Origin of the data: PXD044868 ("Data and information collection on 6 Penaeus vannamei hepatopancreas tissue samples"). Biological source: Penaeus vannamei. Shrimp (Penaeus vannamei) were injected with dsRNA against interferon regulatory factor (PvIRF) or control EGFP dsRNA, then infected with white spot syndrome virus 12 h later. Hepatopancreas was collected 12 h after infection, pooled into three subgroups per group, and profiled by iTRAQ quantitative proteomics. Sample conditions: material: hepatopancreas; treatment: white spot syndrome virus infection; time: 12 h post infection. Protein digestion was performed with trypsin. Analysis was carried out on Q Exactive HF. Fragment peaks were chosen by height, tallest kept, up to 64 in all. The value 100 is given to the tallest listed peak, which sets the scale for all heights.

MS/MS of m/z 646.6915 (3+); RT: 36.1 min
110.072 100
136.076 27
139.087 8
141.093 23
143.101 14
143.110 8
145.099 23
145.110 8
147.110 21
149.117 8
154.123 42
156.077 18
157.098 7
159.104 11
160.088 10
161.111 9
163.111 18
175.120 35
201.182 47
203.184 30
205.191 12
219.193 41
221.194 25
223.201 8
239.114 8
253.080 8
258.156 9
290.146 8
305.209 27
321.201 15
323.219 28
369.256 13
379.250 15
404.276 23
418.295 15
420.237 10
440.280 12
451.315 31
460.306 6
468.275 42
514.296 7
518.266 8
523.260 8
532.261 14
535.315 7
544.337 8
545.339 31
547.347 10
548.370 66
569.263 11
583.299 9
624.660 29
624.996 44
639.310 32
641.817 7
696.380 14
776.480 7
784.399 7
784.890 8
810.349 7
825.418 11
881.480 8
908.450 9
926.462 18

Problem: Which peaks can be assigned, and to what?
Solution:
- y1 +K[iTRAQ8plex], 451.32
- y2 +P, 548.37
- y4 +DI, 776.48
- b1 +[iTRAQ8plex]-Y, 468.28
- b4 +PME, 825.42
- b5 +T, 926.46
- b6++ +H, 532.26
- b8++ +VD, 639.31
- b5-H2O, 908.45
- b6-H2O++, 523.26
- a1, 440.28
- imm H, 110.07
- imm Y, 136.08

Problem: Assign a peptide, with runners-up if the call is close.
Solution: [iTRAQ8plex]-YPMETHVDIPK[iTRAQ8plex], near certain, 99%

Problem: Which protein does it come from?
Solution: Anion exchange protein (C7M84_004486, A0A423TKC5), residues 634 to 644 (shared; other genes: 1).